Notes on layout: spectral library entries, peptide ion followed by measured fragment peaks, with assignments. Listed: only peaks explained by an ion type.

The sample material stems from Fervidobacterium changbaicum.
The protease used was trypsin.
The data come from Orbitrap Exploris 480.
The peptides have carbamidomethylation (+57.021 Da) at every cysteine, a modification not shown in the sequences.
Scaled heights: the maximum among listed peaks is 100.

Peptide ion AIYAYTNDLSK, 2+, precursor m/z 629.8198
129.102 6 y1-H2O
136.076 100 immonium Y
157.133 52 a2
185.129 17 b2
207.113 15 internal YA-CO
235.108 11 internal YA
331.127 6 internal TND
347.228 4 y3
348.191 10 b3
494.188 5 internal YTND
576.297 7 y5
677.348 16 y6
840.408 27 y7
911.446 22 y8
1074.512 20 y9
Certainty: 99%

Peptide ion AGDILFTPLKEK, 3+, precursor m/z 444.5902
120.081 96 immonium F
129.066 63 b2
129.102 54 y1-H2O
244.093 41 b3
258.145 19 y2-H2O
276.155 14 y2
286.139 39 internal GDI
307.697 30 y5^2
404.248 20 y3
468.281 16 internal PLKE
614.386 100 y5
715.436 54 y6
862.502 61 y7
975.583 24 y8
Certainty: 99%

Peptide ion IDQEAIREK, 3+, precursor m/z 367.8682
129.102 37 y1-H2O
130.086 17 y1-NH3
147.113 21 y1
201.124 20 a2
229.119 7 b2
244.093 65 internal DQ
373.136 12 internal DQE
415.231 8 y3-NH3
428.238 30 y7-H2O^2
428.730 69 y7-NH3^2
432.255 32 y3
437.240 9 y7^2
486.246 8 y8-NH3^2
494.757 42 y8^2
545.341 29 y4
616.377 80 y5
727.408 14 y6-H2O
745.420 100 y6
856.453 8 y7-NH3
Certainty: 99%

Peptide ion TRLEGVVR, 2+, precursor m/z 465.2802
158.092 21 y1-NH3
175.119 100 y1
241.129 42 b2-NH3
257.160 16 y2-NH3
258.156 12 b2
406.242 11 y7-NH3^2
414.753 12 y7^2
430.277 36 y4
456.275 13 p-H2O^2
456.767 16 p-NH3^2
500.281 11 b4
557.305 16 b5
559.318 29 y5
628.377 19 a6
656.372 51 b6
672.402 65 y6
727.442 27 a7
755.440 32 b7
811.478 8 y7-NH3
Certainty: 99%

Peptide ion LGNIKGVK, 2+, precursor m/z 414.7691
129.102 100 y1-H2O
130.086 26 y1-NH3
143.118 13 a2
147.112 30 y1
171.113 10 b2
285.155 12 b3
303.204 12 y3
358.226 12 y7^2
431.294 9 y4
544.378 11 y5
658.422 15 y6
715.445 55 y7
Certainty: 99%